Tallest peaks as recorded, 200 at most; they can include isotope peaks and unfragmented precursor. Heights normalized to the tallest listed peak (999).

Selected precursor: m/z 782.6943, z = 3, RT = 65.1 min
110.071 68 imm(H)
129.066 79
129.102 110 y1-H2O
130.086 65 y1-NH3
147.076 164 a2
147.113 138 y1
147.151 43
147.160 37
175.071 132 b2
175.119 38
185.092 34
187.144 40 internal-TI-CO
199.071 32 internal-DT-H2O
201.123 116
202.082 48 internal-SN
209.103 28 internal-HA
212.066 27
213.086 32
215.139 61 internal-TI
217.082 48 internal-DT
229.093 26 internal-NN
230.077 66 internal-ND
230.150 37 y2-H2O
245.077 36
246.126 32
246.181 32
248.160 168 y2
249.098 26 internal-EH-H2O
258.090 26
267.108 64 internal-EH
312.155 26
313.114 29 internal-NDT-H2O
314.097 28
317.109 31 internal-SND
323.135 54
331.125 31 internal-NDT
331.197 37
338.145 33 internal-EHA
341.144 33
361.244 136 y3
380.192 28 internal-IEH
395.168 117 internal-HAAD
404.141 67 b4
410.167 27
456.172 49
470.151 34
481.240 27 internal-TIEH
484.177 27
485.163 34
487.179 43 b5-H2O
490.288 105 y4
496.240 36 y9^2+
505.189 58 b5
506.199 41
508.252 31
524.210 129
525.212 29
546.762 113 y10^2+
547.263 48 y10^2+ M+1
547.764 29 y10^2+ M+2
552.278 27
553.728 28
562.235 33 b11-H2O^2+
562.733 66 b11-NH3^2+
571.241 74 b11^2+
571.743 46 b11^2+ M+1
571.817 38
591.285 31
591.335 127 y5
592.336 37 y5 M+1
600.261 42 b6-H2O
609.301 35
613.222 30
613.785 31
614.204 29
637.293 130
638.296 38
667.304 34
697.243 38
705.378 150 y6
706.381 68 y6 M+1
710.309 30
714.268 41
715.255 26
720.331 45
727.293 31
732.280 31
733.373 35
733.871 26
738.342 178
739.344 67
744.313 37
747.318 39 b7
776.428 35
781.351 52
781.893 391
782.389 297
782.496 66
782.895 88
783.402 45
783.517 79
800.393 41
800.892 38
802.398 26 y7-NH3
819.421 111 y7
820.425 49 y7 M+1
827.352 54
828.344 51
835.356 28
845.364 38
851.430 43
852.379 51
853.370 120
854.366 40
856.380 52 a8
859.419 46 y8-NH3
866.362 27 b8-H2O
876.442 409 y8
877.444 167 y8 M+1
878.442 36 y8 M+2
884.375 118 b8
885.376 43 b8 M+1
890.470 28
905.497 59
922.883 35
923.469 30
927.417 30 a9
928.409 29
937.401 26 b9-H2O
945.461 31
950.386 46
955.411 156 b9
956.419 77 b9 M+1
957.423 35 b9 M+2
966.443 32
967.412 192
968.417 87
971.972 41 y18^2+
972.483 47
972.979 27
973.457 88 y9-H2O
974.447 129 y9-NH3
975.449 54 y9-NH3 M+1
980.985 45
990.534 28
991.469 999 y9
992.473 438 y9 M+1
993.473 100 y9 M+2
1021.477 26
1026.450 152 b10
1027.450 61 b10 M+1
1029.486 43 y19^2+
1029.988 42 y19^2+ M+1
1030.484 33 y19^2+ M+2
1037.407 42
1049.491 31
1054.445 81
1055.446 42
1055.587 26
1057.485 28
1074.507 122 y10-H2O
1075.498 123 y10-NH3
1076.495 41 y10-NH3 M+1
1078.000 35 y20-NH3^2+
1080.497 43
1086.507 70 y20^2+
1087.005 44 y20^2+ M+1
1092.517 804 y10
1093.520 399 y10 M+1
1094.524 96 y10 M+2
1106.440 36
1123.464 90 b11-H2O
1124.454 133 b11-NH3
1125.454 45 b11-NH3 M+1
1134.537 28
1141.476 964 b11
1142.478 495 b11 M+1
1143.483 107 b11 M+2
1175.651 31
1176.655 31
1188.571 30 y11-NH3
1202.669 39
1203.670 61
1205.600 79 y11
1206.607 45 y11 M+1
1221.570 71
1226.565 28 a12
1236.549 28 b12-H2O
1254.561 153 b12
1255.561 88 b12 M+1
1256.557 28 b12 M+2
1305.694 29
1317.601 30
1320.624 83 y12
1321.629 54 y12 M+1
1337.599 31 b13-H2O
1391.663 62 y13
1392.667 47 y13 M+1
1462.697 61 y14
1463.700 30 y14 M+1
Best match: SSNDTIEHAADITDGNNTELTK
Confidence: 99%
Alternatives: none
Mods: none; Molecular formula: C94H152N28O42; Calculated monoisotopic mass: 2345.0619 Da; Precursor error: -0.3 ppm; Share of listed intensity explained: 68%; Bond coverage: 19 of 21; Protein: Condensin complex subunit 3 (YCG1, Q06680); Position in protein: 937-958; Protein's organism: Saccharomyces cerevisiae; Neutral mass: 2345.061 Da; Residues the ladder does not order: I6-E7

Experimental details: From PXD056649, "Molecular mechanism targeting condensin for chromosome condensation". Derived from Saccharomyces cerevisiae. Conditions of this sample: material: recombinant full-length Sgo1 with condensin holo-complex; treatment: BS3 crosslinking; extract: gel band, GluC then trypsin digest. Digestion protease: trypsin. The mass spectrometer used for acquisition was Orbitrap Fusion Lumos.